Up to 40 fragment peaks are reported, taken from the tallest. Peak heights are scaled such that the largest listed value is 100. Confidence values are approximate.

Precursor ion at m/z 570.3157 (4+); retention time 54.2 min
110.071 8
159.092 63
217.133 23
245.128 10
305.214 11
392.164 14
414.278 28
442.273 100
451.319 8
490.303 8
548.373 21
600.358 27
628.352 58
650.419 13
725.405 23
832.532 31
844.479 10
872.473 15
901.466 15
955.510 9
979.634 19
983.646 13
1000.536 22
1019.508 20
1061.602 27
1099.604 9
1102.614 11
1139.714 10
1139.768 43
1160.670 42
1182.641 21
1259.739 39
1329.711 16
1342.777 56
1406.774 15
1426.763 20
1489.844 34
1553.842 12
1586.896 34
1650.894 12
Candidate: [TMTpro]-HWPFM[Oxidation]VVNDAGRPK[TMTpro]
Match probability: 0.99
Molecular formula: C92[13C]14H162N24[15N]4O25S | Monoisotopic mass: 2277.2338 Da | Precursor error: -0.0 ppm | Share of listed intensity explained: 77% | Backbone bonds with an ion: 10 of 13 | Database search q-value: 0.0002
Labelled peaks:
442.27: b1
159.09: W immonium
628.35: b2
1342.78: y10-CH4SO
1160.67: y8
1259.74: y9
1586.90: y12-CH4SO
1489.84: y11-CH4SO
832.53: y5
414.28: a1
600.36: a2
1061.60: y7
217.13: internal PF-CO
725.41: b3
548.37: y2
1019.51: b5
1406.77: y10
872.47: b4
392.16: internal PFM[Oxidation]
1650.89: y12
1553.84: y11
305.21: cleaved tag
844.48: a4
245.13: internal PF
955.51: b5-CH4SO
110.07: H immonium
451.32: y1

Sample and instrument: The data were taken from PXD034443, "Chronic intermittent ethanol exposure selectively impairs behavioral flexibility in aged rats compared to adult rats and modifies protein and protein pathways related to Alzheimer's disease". The sample was taken from Rattus norvegicus. Protein digestion was performed with trypsin. Data acquired on Q Exactive HF.